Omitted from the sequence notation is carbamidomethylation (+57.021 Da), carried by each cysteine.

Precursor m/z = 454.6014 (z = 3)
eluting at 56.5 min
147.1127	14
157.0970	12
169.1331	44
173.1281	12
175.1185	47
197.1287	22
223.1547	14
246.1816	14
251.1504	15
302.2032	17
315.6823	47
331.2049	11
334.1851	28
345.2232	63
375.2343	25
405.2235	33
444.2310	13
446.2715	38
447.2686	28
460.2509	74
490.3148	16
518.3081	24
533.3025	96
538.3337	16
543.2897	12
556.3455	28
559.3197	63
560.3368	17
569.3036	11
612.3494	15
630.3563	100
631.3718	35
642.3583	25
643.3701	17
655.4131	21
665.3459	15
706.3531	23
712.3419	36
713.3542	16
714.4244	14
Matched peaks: [(175.1185, "y1"), (375.2343, "y3"), (446.2715, "y4"), (533.3025, "y5"), (630.3563, "y6"), (315.6823, "y6++"), (405.2235, "b4"), (518.3081, "b5"), (612.3494, "y6-H2O"), (714.4244, "b7-H2O"), (490.3148, "a5"), (334.1851, "PVH internal"), (447.2686, "PVHI internal")]
Candidate: APVHILTPSATVR (99%)
Formula: C61H104N18O17
Mass error: -0.2 ppm
Intensity explained: 44%
Backbone bonds with an ion: 7 of 12
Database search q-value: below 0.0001
Measured neutral mass: 1360.782 Da

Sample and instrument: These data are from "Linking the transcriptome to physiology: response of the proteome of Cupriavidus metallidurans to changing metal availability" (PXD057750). Taxon: Cupriavidus metallidurans CH34. Digestion was done with trypsin. Instrument: Orbitrap Exploris 480, HCD.